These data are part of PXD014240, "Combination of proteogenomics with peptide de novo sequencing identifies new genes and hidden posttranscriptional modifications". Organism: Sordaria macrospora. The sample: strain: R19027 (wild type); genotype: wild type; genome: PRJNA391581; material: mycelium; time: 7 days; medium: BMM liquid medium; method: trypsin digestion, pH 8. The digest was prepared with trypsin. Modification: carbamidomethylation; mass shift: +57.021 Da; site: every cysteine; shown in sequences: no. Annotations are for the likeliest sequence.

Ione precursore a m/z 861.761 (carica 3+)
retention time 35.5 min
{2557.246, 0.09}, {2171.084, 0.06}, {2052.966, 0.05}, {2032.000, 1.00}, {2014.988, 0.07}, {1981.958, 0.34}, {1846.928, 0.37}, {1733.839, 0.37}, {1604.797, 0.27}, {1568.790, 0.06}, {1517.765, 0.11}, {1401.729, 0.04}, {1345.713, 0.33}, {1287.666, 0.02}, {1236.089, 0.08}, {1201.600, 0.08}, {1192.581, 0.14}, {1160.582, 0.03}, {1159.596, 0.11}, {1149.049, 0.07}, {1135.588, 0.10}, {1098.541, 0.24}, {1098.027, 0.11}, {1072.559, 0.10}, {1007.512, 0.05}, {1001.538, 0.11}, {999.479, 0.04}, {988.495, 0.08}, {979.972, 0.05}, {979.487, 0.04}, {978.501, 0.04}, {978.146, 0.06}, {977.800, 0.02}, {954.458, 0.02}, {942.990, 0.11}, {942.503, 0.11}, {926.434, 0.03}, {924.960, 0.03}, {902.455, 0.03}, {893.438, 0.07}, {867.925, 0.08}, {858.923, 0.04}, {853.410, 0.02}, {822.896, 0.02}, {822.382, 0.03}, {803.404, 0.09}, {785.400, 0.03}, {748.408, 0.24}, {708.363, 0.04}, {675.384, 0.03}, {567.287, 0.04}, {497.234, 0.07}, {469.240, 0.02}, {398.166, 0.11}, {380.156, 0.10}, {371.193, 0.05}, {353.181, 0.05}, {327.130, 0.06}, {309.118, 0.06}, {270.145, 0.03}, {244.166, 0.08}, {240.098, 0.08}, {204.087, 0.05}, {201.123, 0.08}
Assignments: y13 (1345.713); y15 (1517.765); y16 (1604.797); y17 (1733.839); y18 (1846.928); y20 (2032.000); y21^2 (1098.027); b2 (201.123); y9-17 (942.503); y20-17 (2014.988); y20-18^2 (1007.512); b3-18 (270.145); b4-18 (371.193)
Best match: LSSTYGQLESGDTSPTQSGAVVSRR (confidence 0.90)
Modifications: none | Intensity explained: 44% | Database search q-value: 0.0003
Another precursor seems to contribute: QQSAVAGSGTGVDDASNKEQINKSGLENLTSNPK, 4+, precursor 861.93. Ions: y2 (244.166); y8 (902.455); y10 (1072.559); y11 (1159.596); y13 (1401.729)